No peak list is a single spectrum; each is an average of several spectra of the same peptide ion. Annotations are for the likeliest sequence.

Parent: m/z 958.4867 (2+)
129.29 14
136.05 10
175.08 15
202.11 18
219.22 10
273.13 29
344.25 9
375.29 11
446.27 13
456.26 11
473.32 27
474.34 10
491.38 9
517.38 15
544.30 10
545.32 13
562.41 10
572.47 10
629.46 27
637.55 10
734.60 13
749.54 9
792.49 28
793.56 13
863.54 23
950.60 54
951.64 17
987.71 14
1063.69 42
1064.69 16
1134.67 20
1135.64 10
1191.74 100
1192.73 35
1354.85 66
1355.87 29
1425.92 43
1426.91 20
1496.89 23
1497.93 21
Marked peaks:
- y1, 175.08
- y5, 572.47
- y6, 629.46
- y7, 792.49
- y8, 863.54
- y9, 950.60
- y10, 1063.69
- y11, 1134.67
- y12, 1191.74
- y13, 1354.85
- y14, 1425.92
- y15, 1496.89
- b2, 202.11
- b3, 273.13
- b5, 491.38
- b6, 562.41
- y4-NH3, 456.26
- b6-H2O, 544.30
- b6-NH3, 545.32
- y4 or b5-H2O, 473.32
- immonium Y, 136.05
- y7 iso1, 793.56
- y9 iso1, 951.64
- y10 iso1, 1064.69
- y11 iso1, 1135.64
- y12 iso1, 1192.73
- y13 iso1, 1355.87
- y14 iso1, 1426.91
- y15 iso1, 1497.93
Potential peptides: {"SNAFAAYGALSAYGVGLQR": "near certain"}
Modified residues: none | Elemental formula: C86H130N24O26 | Residues the ladder does not order: S1-N2, V15-Q18

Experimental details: Organism of origin: Zea mays. Which fragmentation method? HCD. Fragment m/z values are accurate only to about 0.5.